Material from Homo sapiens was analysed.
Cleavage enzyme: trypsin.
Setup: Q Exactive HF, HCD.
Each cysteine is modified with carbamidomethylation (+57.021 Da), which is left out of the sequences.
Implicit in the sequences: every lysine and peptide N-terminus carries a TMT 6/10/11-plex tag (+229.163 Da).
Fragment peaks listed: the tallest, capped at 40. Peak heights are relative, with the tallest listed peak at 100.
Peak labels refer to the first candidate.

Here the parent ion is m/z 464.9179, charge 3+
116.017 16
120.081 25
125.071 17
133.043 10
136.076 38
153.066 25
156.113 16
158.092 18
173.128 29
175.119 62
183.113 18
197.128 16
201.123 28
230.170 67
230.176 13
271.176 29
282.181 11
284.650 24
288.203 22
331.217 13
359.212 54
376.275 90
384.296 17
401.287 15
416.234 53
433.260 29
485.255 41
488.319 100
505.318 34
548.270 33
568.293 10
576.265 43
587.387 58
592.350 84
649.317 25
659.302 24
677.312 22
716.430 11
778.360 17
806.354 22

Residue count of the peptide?
A total of 10 residues.

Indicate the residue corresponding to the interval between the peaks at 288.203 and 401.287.
That is a gap of 113.084, so it matches leucine or isoleucine (L/I) (residue mass 113.084).

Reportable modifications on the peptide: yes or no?
Negative.

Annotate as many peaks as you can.
133.043: Imm-C(cam) | 158.092: y1-NH3 | 173.128: int(SL-CO) | 175.119: y1 | 183.113: int(SL-H2O) | 201.123: int(SL) | 230.170: cleaved tag | 271.176: y2-NH3 | 288.203: y2 | 331.217: a1 | 359.212: b1 | 401.287: y3 | 416.234: b2 | 488.319: y4 | 548.270: a3 | 576.265: b3 | 587.387: y5 | 649.317: a4 | 659.302: b4-H2O | 677.312: b4 | 716.430: y6 | 778.360: a5 | 806.354: b5

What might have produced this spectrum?
EGCTEVSLLR
Estimated probability: 99%

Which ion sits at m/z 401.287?
m/z 401.287: y3, the last 3 residues (LLR), charge 1+.

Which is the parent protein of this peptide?
Heterogeneous nuclear ribonucleoprotein U-like protein 2 (HNRNPUL2, Q1KMD3), residues 306 to 315.

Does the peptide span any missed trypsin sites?
No, none.

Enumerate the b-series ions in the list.
b1, b2, b3, b4 and b5.